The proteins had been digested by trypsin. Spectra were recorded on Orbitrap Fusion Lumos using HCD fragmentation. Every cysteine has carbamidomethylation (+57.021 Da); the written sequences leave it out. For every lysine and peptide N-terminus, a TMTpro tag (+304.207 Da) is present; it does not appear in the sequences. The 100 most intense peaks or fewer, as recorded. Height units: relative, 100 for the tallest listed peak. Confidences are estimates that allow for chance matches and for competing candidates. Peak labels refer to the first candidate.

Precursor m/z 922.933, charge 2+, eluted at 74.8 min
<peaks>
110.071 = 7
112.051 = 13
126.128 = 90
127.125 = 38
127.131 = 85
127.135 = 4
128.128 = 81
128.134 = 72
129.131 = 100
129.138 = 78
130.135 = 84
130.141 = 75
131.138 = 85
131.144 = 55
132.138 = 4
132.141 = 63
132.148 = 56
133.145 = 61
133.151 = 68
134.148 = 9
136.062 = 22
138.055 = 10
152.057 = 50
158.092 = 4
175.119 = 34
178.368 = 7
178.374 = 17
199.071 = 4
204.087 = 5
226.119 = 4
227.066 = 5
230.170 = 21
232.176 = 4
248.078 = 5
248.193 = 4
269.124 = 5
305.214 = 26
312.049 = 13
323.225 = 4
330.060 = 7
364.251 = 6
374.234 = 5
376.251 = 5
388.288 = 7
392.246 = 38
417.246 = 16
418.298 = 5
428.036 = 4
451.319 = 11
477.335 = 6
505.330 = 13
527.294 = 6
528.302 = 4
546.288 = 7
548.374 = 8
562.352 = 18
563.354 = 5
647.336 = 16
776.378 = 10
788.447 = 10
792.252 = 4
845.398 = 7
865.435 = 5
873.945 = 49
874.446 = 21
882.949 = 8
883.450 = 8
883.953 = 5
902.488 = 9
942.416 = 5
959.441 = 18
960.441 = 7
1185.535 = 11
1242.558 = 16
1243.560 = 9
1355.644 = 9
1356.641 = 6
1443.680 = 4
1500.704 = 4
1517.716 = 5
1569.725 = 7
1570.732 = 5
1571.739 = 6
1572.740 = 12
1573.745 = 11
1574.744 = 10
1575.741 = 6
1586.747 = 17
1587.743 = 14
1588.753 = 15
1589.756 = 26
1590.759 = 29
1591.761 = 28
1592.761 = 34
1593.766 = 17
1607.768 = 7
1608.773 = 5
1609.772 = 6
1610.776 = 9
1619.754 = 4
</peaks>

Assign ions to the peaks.
175.119 -> y1, 417.246 -> y3, 546.288 -> y4, 647.336 -> y5, 776.378 -> y6, 392.246 -> b1, 505.330 -> b2, 562.352 -> b3, 788.447 -> b5, 902.488 -> b6, 158.092 -> y1-NH3, 845.398 -> y7-H3PO4, 959.441 -> y8-H3PO4, 1185.535 -> y10-H3PO4, 1242.558 -> y11-H3PO4, 1355.644 -> y12-H3PO4, 364.251 -> a1, 477.335 -> a2, 873.945 -> precursor-H3PO4^2, 305.214 -> tag ion, 126.128 -> tag reporter, 127.125 -> tag reporter, 127.131 -> tag reporter, 127.135 -> tag reporter, 128.128 -> tag reporter, 128.134 -> tag reporter, 129.131 -> tag reporter, 129.138 -> tag reporter, 130.135 -> tag reporter, 130.141 -> tag reporter, 131.138 -> tag reporter, 131.144 -> tag reporter, 132.138 -> tag reporter, 132.141 -> tag reporter, 132.148 -> tag reporter, 133.145 -> tag reporter, 133.151 -> tag reporter, 134.148 -> tag reporter, 563.354 -> b3+i, 874.446 -> precursor-H3PO4^2+i, 960.441 -> y8-H3PO4+i, 1243.560 -> y11-H3PO4+i, 1356.641 -> y12-H3PO4+i

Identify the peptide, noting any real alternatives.
SLGPENS(ph)ETELER
Conf.: 0.99

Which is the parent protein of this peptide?
Shootin-1 (Shtn1, Q8K2Q9), residues 467 to 479.

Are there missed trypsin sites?
No missed sites.

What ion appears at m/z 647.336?
The m/z 647.336 peak is y5, meaning the last 5 residues (TELER), charge 1+.